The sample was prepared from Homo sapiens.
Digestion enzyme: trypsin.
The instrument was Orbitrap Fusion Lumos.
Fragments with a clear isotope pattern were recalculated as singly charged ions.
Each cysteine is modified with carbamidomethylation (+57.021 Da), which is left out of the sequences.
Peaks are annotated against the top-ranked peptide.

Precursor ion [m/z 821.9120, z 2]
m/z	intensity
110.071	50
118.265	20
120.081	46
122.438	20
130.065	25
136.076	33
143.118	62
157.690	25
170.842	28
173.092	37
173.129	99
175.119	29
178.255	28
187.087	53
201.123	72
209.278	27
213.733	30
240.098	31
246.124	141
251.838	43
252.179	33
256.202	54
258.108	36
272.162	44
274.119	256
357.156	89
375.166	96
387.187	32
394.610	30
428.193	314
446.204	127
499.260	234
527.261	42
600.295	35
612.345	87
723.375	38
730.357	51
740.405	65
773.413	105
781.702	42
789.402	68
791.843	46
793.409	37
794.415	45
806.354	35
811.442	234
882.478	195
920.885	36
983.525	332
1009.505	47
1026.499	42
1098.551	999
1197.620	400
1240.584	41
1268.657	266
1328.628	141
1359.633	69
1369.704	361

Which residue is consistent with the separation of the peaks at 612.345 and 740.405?
The gap amounts to 128.060; the matching residue is glutamine (Q) at residue mass 128.059.

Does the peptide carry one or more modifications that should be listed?
Yes, the peptide carries a heavy SILAC label on K15.

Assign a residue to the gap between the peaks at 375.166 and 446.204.
That is a gap of 71.038, so it matches alanine (A) (residue mass 71.037).

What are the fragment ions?
y4: 499.260
y5: 612.345
y6: 740.405
y7: 811.442
y8: 882.478
y9: 983.525
y10: 1098.551
y11: 1197.620
y12: 1268.657
y13: 1369.704
b2: 274.119
b3: 375.166
b4: 446.204
y6-NH3: 723.375
y7-NH3: 794.415
b3-H2O: 357.156
b4-H2O: 428.193
b5-H2O: 527.261
a2: 246.124
int(TA): 173.092
int(IS-CO): 173.129
int(IS): 201.123
int(EQ-H2O): 240.098
int(EQ): 258.108
int(TAV): 272.162
int(TAVD): 387.187

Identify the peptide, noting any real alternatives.
  SWTAVDTAAQISEQK(+8.01) | 0.99